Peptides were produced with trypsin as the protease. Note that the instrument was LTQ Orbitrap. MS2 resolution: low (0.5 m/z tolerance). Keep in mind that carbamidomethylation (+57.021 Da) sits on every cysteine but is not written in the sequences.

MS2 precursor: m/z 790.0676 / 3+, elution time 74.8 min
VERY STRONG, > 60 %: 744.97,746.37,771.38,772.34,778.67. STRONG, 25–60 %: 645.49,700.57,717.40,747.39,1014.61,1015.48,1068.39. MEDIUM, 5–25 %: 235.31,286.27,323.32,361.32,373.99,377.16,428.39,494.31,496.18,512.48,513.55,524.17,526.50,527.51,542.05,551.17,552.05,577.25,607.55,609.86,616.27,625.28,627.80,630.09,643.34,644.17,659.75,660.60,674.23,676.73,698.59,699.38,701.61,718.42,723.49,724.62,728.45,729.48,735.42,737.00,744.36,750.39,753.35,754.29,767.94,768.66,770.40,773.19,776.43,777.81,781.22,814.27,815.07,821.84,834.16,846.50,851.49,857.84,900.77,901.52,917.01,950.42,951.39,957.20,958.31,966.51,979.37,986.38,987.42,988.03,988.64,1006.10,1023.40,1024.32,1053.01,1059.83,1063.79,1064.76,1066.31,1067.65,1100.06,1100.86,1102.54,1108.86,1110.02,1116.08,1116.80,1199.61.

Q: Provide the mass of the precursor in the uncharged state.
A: Taking the proton mass 1.00728 off the m/z and then multiplying by 3 gives 2367.181 Da.

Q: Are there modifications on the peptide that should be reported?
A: Yes, report a heavy SILAC label on K21.

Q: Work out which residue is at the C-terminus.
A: Lysine (K)

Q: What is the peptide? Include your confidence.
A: HPCFIIAEIGQNHQGDIDVAK(+6)
Confidence: very high, 99%
Not ruled out: -

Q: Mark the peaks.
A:
b2+ 235.31
y3+ 323.32
b3-H2O+ 377.16
b4-H2O+ 524.17
y5+ 551.17
y13++ 700.57
y7+ 723.49
b6-H2O+ or b13-H2O++ 750.39
y8+ 851.49
y16++ 857.84
b8-H2O+ 950.42
b17-H2O++ 957.20
y18++ 987.42
b18-H2O++ 1014.61
b18++ 1023.40
y19++ 1067.65
y10+ 1102.54
b20++ 1108.86
y20++ 1116.08

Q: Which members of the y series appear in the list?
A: y3, y5, y7, y8, y10, y13, y16, y18, y19 and y20.